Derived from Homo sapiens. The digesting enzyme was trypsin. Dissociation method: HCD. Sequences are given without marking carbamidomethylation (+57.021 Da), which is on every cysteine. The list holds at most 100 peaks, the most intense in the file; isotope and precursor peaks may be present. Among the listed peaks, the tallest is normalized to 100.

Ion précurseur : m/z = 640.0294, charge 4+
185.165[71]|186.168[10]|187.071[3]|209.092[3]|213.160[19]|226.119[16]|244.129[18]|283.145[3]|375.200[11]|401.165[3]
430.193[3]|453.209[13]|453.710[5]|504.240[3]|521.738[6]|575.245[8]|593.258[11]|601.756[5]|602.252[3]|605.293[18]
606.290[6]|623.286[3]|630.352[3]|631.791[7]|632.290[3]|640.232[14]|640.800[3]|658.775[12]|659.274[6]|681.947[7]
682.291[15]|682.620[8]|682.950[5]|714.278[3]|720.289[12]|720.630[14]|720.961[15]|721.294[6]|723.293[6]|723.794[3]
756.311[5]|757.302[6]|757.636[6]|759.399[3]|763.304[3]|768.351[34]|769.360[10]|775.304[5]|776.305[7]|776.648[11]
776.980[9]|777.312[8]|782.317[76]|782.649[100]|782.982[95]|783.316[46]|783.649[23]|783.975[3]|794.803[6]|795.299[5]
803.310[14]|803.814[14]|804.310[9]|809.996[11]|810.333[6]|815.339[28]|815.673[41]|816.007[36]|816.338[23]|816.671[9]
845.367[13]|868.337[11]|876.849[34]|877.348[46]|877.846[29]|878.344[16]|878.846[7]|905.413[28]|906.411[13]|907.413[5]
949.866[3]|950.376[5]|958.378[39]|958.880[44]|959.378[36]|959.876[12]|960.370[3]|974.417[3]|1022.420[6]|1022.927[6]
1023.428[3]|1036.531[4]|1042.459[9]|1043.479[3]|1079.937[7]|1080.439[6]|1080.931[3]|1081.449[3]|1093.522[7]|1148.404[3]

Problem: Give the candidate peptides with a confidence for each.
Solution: IVGEDKYFCENCHHYTEAER, 99%

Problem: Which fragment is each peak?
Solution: 185.165 -> a2, 186.168 -> a2+i, 187.071 -> internal GE, 213.160 -> b2, 244.129 -> internal DK, 375.200 -> y3, 401.165 -> internal VGED, 430.193 -> internal GEDK, 453.209 -> y7(2+), 453.710 -> y7(2+)+i, 504.240 -> y4, 521.738 -> y8(2+), 601.756 -> y9(2+), 602.252 -> y9(2+)+i, 605.293 -> y5, 658.775 -> y10(2+), 659.274 -> y10(2+)+i, 681.947 -> y15(3+), 720.289 -> y16(3+), 720.630 -> y16(3+)+i, 720.961 -> y16(3+)+2i, 721.294 -> y16(3+)+3i, 723.293 -> y11(2+), 723.794 -> y11(2+)+i, 763.304 -> y17(3+), 768.351 -> y6, 769.360 -> y6+i, 782.317 -> y18(3+), 782.649 -> y18(3+)+i, 782.982 -> y18(3+)+2i, 783.316 -> y18(3+)+3i, 794.803 -> y12-NH3(2+), 795.299 -> y12-NH3(2+)+i, 803.310 -> y12(2+), 803.814 -> y12(2+)+i, 804.310 -> y12(2+)+2i, 815.339 -> y19(3+), 815.673 -> y19(3+)+i, 816.007 -> y19(3+)+2i, 816.338 -> y19(3+)+3i, 868.337 -> y13-NH3(2+), 876.849 -> y13(2+), 877.348 -> y13(2+)+i, 877.846 -> y13(2+)+2i, 878.344 -> y13(2+)+3i, 905.413 -> y7, 906.411 -> y7+i, 907.413 -> y7+2i, 949.866 -> y14-NH3(2+), 950.376 -> y14-NH3(2+)+i, 958.378 -> y14(2+), 958.880 -> y14(2+)+i, 959.378 -> y14(2+)+2i, 959.876 -> y14(2+)+3i, 1022.420 -> y15(2+), 1022.927 -> y15(2+)+i, 1023.428 -> y15(2+)+2i, 1042.459 -> y8, 1079.937 -> y16(2+), 1080.439 -> y16(2+)+i

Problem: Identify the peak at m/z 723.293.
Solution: The peak at m/z 723.293 is y11(2+): the last 11 residues (ENCHHYTEAER), charge 2+.

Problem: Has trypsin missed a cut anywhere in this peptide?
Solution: The missed-cleavage count is 1, with no cut after K6.

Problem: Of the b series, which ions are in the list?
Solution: b2.